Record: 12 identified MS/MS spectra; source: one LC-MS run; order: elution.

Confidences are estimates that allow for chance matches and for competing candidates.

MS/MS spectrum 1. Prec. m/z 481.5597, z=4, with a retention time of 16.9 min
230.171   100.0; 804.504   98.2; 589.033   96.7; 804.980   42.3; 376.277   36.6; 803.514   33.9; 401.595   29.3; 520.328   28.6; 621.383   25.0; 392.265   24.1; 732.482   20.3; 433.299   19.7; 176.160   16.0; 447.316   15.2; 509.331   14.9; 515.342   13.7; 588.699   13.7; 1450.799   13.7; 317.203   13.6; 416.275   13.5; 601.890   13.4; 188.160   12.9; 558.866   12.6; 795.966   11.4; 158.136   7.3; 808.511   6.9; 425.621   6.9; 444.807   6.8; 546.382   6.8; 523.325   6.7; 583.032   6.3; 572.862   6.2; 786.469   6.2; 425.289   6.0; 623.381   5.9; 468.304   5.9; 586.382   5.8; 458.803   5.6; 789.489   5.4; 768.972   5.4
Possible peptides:
1) (+229.16)-K(+229.16)K(+229.16)EEVTSGK(+229.16) via the M+1 peak [firm]
Peak annotations:
y1+	376.277
y2+	433.299
y3+	520.328
y4+	621.383
b4++	601.890
b4+++	401.595
b6+++	468.304
y2-NH3+	416.275
intact tag	230.171

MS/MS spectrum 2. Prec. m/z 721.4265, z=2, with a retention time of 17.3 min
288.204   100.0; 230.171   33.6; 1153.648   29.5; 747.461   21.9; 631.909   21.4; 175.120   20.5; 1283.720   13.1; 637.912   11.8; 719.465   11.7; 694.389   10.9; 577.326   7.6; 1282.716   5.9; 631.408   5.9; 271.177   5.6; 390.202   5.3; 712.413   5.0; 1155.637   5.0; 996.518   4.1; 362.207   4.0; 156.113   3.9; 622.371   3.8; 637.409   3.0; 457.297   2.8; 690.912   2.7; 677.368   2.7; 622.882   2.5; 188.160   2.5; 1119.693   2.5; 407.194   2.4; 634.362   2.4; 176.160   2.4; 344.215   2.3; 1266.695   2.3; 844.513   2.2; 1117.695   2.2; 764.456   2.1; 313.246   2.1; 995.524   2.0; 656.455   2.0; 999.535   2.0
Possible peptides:
1) (+229.16)-C(+57.02)K(+229.16)PPPDIR via the M+1 peak [firm]
Peak annotations:
y1+	175.120
y2+	288.204
y6+	694.389
b1+	390.202
b2+	747.461
b3+	844.513
b6+	1153.648
b6++	577.326
y2-NH3+	271.177
y6-NH3+	677.368
a1+	362.207
a2+	719.465
precursor-NH3++	712.413
PPPD internal	407.194
intact tag	230.171

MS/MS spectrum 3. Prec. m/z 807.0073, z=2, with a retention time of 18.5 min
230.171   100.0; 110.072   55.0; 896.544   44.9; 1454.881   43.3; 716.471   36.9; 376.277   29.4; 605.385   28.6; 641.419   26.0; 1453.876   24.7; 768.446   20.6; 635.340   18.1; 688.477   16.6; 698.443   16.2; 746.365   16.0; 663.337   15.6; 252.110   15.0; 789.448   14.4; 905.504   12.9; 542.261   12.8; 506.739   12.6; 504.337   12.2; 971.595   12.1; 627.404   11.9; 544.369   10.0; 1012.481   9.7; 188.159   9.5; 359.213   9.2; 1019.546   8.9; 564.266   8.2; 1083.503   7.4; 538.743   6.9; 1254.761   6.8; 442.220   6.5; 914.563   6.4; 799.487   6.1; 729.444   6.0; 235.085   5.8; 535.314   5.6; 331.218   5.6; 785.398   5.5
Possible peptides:
1) (+229.16)-EK(+229.16)PTGPPAK(+229.16) via the M+1 peak [firm]
Peak annotations:
y1+	376.277
y3+	544.369
y4+	641.419
y5+	698.443
y6+	799.487
y7+	896.544
y8++	627.404
b1+	359.213
b2+	716.471
b4+	914.563
b5+	971.595
a1+	331.218
a2+	688.477
intact tag	230.171

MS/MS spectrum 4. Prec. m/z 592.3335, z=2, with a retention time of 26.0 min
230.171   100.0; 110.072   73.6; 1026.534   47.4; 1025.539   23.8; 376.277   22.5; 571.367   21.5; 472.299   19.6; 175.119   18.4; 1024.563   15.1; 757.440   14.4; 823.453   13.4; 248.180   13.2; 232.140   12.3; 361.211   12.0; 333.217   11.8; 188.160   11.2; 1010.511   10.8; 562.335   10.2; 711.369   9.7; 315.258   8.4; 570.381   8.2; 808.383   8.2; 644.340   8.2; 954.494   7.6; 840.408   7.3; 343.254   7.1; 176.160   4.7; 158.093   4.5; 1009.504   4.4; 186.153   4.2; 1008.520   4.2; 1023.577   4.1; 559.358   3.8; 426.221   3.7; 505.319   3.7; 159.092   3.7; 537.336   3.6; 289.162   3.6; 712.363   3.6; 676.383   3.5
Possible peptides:
1) (+229.16)-LEVWHGGR via the M+1 peak [firm]
Peak annotations:
y1+	175.119
y2+	232.140
y3+	289.162
y4+	426.221
y6+	711.369
y7+	840.408
b1+	343.254
b2+	472.299
b3+	571.367
b4+	757.440
y1-NH3+	158.093
a1+	315.258
Imm-H	110.072
Imm-W	159.092
intact tag	230.171

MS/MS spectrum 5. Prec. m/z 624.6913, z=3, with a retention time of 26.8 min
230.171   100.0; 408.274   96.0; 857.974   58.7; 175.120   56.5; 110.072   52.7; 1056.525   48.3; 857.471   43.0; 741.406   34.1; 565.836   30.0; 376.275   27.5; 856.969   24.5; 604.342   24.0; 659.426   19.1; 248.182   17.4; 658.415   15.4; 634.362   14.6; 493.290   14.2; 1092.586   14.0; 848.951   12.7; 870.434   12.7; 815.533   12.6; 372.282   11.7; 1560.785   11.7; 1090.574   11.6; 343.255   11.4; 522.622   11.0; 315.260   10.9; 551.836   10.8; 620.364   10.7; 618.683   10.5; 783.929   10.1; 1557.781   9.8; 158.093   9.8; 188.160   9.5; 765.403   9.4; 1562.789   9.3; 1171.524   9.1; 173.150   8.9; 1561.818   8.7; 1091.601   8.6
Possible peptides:
1) (+229.16)-LK(+229.16)DWEHSQTLR via the M+1 peak [firm]
Peak annotations:
y1+	175.120
y5+	604.342
y6+	741.406
y8+	1056.525
b1+	343.255
b3++	408.274
b5++	565.836
b6++	634.362
y1-NH3+	158.093
b9-NH3++	783.929
a1+	315.260
precursor-NH3+++	618.683
Imm-H	110.072
intact tag	230.171

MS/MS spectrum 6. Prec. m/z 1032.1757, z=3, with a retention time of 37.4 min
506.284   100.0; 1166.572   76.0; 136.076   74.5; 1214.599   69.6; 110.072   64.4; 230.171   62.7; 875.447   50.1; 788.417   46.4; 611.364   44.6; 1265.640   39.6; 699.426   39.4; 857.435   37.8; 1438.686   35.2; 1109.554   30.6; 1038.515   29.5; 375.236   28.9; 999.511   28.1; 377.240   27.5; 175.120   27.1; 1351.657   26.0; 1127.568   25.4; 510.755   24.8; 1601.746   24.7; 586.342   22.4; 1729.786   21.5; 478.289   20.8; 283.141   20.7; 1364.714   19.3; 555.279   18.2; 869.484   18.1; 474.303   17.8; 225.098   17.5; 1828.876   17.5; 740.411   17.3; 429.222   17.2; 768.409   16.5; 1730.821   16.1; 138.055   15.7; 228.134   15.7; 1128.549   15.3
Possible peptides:
1) (+229.16)-FEPGQSYAGVVQYSHSQMQEHVSLR via the M+1 peak [firm]
Peak annotations:
y1+	175.120
y3+	375.236
y4+	474.303
y5+	611.364
y6+	740.411
y8+	999.511
y9+	1127.568
y10+	1214.599
y11+	1351.657
y12+	1438.686
y13+	1601.746
y15+	1828.876
b1+	377.240
b2+	506.284
b5+	788.417
b6+	875.447
b7+	1038.515
b8+	1109.554
b9+	1166.572
b10+	1265.640
b11+	1364.714
y9-H2O++	555.279
b6-H2O+	857.435
a2+	478.289
SH internal	225.098
VQ internal	228.134
PGQ internal	283.141
Imm-H	110.072
Imm-Y	136.076
intact tag	230.171

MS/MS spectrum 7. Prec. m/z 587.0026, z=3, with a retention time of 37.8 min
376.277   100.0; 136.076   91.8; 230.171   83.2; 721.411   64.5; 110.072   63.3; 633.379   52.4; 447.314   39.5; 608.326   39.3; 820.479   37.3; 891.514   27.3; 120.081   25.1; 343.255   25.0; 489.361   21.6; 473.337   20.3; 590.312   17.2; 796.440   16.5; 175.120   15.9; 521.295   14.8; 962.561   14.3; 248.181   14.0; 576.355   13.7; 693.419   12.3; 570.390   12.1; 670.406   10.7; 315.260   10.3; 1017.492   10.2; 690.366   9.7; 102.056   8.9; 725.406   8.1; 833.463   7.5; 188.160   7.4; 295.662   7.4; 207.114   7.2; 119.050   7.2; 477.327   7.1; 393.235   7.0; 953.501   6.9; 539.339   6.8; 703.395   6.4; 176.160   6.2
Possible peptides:
1) (+229.16)-YQSLVAAYGEAK(+229.16) via the M+1 peak [firm]
Peak annotations:
y1+	376.277
y2+	447.314
y3+	576.355
y4+	633.379
y5+	796.440
b1+	393.235
b2+	521.295
b3+	608.326
b4+	721.411
b5+	820.479
b6+	891.514
b7+	962.561
b3-H2O+	590.312
b4-H2O+	703.395
a4+	693.419
Imm-E	102.056
Imm-Y	136.076
intact tag	230.171

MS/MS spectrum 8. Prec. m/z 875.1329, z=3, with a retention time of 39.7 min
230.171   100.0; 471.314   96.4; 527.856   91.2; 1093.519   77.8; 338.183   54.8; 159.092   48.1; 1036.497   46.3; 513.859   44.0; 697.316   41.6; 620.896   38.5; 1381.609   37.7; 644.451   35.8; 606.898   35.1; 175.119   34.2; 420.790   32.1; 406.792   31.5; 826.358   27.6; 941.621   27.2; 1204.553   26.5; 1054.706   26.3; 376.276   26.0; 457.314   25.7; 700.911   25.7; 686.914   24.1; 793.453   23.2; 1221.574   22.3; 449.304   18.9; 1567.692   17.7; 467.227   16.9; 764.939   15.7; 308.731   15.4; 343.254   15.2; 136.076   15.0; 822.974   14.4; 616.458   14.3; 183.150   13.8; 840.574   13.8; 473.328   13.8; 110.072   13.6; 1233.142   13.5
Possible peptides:
1) (+229.16)-GK(+229.16)PVTLWC(+57.02)QGPLETEEYR via the M+2 peak [firm]
Peak annotations:
y1+	175.119
y2+	338.183
y3+	467.227
y5+	697.316
y6+	826.358
y8+	1036.497
y9+	1093.519
y10+	1221.574
y11+	1381.609
y12+	1567.692
b2+	644.451
b4+	840.574
b4++	420.790
b5+	941.621
b5++	471.314
b6+	1054.706
b6++	527.856
b7++	620.896
b8++	700.911
b9++	764.939
b10++	793.453
y10-NH3+	1204.553
a2+	616.458
Imm-Y	136.076
Imm-W	159.092
intact tag	230.171

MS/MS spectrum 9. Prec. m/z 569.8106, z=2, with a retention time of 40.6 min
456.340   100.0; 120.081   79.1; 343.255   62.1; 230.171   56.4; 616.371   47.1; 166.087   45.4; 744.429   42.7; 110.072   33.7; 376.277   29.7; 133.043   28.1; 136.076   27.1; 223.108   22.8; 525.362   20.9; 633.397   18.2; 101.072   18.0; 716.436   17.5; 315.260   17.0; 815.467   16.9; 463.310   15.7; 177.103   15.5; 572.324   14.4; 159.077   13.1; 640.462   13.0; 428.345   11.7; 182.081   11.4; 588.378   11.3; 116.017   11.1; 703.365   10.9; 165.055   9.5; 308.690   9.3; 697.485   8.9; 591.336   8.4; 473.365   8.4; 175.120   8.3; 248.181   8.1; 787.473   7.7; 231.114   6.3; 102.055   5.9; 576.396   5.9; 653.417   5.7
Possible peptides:
1) (+229.16)-LIC(+57.02)QATGF [firm]
Peak annotations:
y1+	166.087
y2+	223.108
b1+	343.255
b2+	456.340
b3+	616.371
b4+	744.429
b5+	815.467
a1+	315.260
a2+	428.345
a3+	588.378
a4+	716.436
a5+	787.473
TG internal	159.077
Imm-Q	101.072
Imm-F	120.081
Imm-C(cam)	133.043
intact tag	230.171

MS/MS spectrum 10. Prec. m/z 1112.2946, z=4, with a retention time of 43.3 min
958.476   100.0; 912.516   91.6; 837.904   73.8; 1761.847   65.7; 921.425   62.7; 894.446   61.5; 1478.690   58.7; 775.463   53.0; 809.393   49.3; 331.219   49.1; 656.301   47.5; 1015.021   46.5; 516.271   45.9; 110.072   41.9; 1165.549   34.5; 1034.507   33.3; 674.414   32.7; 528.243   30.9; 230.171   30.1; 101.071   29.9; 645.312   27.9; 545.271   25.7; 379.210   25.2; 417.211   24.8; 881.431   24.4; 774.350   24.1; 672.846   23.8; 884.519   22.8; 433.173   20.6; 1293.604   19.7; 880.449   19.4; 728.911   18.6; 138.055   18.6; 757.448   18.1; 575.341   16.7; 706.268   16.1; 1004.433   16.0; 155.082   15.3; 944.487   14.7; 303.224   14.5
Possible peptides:
1) (+229.16)-TPFVTHPGYDTGN(+0.98)GIQLPGTSGQQPSVGQQMIFEEHGFR via the M+1 peak [good]
Peak annotations:
y3+	379.210
y4+	516.271
y5+	645.312
y6+	774.350
y7+	921.425
y8+	1034.507
y9+	1165.549
y10+	1293.604
y12+	1478.690
y15+	1761.847
y15++	881.431
b1+	331.219
b3+	575.341
b4+	674.414
b5+	775.463
b6+	912.516
b10++	672.846
b13++	809.393
b14++	837.904
b15++	894.446
b16++	958.476
b17++	1015.021
b5-H2O+	757.448
a1+	303.224
a6+	884.519
PG internal	155.082
PGYD internal	433.173
PGTSGQ internal	528.243
Imm-Q	101.071
Imm-H	110.072
intact tag	230.171

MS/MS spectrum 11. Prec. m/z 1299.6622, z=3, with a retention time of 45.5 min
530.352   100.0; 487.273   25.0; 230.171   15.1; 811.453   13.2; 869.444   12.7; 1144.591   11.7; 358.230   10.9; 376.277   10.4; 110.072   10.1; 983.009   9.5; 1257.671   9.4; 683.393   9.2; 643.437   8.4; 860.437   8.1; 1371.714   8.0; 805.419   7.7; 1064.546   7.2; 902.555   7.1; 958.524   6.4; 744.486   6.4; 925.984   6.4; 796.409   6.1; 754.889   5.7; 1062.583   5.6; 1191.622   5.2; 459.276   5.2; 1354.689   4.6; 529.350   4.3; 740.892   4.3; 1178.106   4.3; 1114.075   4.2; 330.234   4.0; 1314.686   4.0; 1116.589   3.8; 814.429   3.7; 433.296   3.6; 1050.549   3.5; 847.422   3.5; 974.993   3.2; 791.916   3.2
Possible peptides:
1) (+229.16)-QEPVQFGEIGGHTQINYVQWYEC(+57.02)GTTIPGK(+229.16) via the M+2 peak [firm]
Peak annotations:
y1+	376.277
y2+	433.296
y3+	530.352
y4+	643.437
y5+	744.486
y7+	902.555
y8+	1062.583
y9+	1191.622
y10+	1354.689
b1+	358.230
b2+	487.273
b4+	683.393
b5+	811.453
b6+	958.524
b8+	1144.591
b9+	1257.671
b10+	1314.686
b11+	1371.714
b12++	754.889
b13++	805.419
b14++	869.444
b15++	925.984
b16++	983.009
b17++	1064.546
b18++	1114.075
b19++	1178.106
b13-H2O++	796.409
b14-H2O++	860.437
a1+	330.234
a2+	459.276
a8+	1116.589
Imm-H	110.072
intact tag	230.171

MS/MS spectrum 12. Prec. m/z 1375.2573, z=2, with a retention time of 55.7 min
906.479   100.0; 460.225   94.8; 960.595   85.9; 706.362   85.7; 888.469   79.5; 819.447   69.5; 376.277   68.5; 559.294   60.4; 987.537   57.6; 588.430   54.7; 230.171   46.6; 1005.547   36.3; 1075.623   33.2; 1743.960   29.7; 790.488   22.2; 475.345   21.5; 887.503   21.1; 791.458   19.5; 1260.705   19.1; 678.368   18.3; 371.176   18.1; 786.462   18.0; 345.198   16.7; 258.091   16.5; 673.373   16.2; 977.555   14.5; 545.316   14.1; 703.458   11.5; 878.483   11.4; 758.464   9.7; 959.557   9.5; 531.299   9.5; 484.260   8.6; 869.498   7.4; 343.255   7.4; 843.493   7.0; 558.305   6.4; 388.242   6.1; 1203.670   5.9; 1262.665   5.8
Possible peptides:
1) (+229.16)-DDVFLSVPC(+57.02)ILGQN(+0.98)GISDLVK(+229.16) via the M+1 peak [good]
Peak annotations:
y1+	376.277
y2+	475.345
y3+	588.430
y4+	703.458
y5+	790.488
y7+	960.595
y8+	1075.623
y10+	1260.705
y14+	1743.960
b1+	345.198
b2+	460.225
b3+	559.294
b4+	706.362
b5+	819.447
b6+	906.479
b7+	1005.547
b6-H2O+	888.469
b7-H2O+	987.537
a3+	531.299
a4+	678.368
a6+	878.483
a7+	977.555
PC(+57.02) internal	258.091
PC(+57.02)I internal	371.176
PC(+57.02)IL internal	484.260
intact tag	230.171

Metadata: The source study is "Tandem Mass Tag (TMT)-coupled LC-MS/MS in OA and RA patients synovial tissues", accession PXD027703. The specimen is from Homo sapiens. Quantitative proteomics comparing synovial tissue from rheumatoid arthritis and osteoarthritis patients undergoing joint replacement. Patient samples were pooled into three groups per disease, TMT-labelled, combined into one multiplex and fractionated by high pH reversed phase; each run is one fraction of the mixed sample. Sample details: run type: fraction series; material: synovial tissue; mixed groups: rheumatoid arthritis pools and osteoarthritis pools; extract: high pH reversed-phase peptide fraction. Cleavage enzyme: trypsin. The fragmentation method was HCD, and the measurements were made on Q Exactive.